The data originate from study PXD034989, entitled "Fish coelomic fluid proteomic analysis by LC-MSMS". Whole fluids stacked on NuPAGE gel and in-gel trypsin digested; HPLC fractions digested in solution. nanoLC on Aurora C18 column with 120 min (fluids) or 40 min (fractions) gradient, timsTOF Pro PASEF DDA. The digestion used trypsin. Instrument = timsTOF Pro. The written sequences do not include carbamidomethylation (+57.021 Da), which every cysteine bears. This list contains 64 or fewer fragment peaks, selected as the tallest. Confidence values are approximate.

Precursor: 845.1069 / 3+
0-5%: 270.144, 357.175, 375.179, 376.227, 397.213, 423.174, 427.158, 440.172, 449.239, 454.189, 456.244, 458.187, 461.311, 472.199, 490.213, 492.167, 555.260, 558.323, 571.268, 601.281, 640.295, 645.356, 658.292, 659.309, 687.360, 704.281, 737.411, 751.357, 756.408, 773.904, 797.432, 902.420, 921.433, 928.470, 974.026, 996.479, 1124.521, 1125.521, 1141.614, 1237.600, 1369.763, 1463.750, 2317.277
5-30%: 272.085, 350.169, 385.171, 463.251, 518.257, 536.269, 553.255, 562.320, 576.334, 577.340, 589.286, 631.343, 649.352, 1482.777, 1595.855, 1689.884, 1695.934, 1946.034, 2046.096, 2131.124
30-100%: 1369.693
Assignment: DSSISVSYVIIPMTLGNHMIEVK
Reliability: 0.90
Precursor mass error: +0.8 ppm | Backbone bonds with an ion: 7 of 22 | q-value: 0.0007 | Measured neutral mass: 2532.299 Da | Stretches of unproven order: D1-I4, S7-V9, P12-N17, H18-K23
Peak labels: {"b3-H2O": 272.085, "internal VSY": 350.169, "b4-H2O": 385.171, "internal GNHM": 440.172, "internal VSYV": 449.239, "internal SYVI": 463.251, "b5-H2O": 472.199, "b5": 490.213, "b6-H2O": 571.268, "b6": 589.286, "y6": 756.408, "y12": 1369.693, "y13": 1482.777, "y14": 1595.855, "y19": 2131.124}